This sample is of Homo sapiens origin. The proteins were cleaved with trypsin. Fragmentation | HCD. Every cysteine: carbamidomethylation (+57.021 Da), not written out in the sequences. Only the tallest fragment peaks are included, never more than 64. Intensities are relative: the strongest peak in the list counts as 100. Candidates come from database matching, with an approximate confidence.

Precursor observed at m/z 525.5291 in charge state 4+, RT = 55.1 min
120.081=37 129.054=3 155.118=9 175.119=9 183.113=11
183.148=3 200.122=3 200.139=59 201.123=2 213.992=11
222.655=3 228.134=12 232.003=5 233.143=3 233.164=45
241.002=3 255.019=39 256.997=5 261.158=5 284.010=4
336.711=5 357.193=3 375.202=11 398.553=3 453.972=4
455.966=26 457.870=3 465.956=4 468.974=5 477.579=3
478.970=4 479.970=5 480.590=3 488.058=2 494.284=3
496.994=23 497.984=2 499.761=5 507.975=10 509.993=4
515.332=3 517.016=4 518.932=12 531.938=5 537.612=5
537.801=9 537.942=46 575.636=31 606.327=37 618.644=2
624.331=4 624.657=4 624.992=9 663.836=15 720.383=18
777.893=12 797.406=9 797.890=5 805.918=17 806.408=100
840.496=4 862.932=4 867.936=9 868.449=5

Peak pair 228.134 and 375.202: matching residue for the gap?
Between the peaks lies a gap of 147.068, matching phenylalanine (F), for which the residue mass is 147.068.

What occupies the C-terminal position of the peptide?
That is arginine (R).

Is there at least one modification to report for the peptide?
Yes, the peptide carries deamidation on N6.

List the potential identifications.
NLFIGN(+0.98)LDHSVSEVELRR
Certainty: 95%

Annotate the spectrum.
[(175.12, "y1"), (222.66, "y3²⁺"), (336.71, "y5²⁺"), (494.28, "y8²⁺"), (537.80, "y9²⁺"), (606.33, "y10²⁺"), (663.84, "y11²⁺"), (720.38, "y12²⁺"), (480.59, "y12³⁺"), (777.89, "y13²⁺"), (518.93, "y13³⁺"), (806.41, "y14²⁺"), (537.94, "y14³⁺"), (575.64, "y15³⁺"), (624.66, "y16³⁺"), (228.13, "b2"), (375.20, "b3"), (797.41, "y14-H2O²⁺"), (797.89, "y14-NH3²⁺"), (357.19, "b3-H2O"), (200.14, "a2"), (233.16, "LF-CO internal"), (261.16, "LF internal"), (120.08, "imm. F"), (624.99, "y16³⁺ 13C")]

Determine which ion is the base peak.
Identity of m/z 806.408: y14²⁺ - the last 14 residues (GNLDHSVSEVELRR), charge 2+.

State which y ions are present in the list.
y1, y3, y5, y8, y9, y10, y11, y12, y13, y14, y15 and y16.